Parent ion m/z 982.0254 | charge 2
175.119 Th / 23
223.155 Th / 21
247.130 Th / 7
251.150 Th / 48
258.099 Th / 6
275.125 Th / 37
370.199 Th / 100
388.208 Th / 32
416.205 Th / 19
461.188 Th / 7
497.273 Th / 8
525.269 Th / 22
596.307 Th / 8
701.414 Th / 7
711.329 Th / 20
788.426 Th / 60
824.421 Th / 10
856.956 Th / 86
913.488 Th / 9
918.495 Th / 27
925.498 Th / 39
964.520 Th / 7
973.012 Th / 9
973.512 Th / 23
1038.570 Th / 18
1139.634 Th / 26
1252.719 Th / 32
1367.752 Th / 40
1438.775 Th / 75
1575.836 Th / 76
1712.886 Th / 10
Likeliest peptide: HLHHADITIHSGAWVLR (prob. 99%)
Modifications: none | Matched intensity: 94% | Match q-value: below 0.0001 | Protein's organism: Myxococcus xanthus | Precursor neutral mass: 1962.036 Da | Order not fixed by the main ion series: G12-L16
Annotation: 175.119 = y1 | 701.414 = y6 | 788.426 = y7 | 925.498 = y8 | 1038.570 = y9 | 1139.634 = y10 | 1252.719 = y11 | 1367.752 = y12 | 1438.775 = y13 | 1575.836 = y14 | 1712.886 = y15 | 856.956 = y15++ | 913.488 = y16++ | 251.150 = b2 | 388.208 = b3 | 525.269 = b4 | 596.307 = b5 | 711.329 = b6 | 824.421 = b7 | 370.199 = b3-H2O | 223.155 = a2 | 497.273 = a4 | 973.012 = p-H2O++ | 973.512 = p-NH3++ | 247.130 = int. HH-CO | 275.125 = int. HH | 461.188 = int. HHAD

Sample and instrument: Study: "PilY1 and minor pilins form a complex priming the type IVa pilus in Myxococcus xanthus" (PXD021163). Organism of origin: Myxococcus xanthus DK 1622. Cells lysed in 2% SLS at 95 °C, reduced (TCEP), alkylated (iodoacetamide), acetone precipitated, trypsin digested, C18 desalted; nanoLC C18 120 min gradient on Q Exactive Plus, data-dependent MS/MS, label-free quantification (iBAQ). Sample conditions: strain: DK1622 derivative. Protease used: trypsin.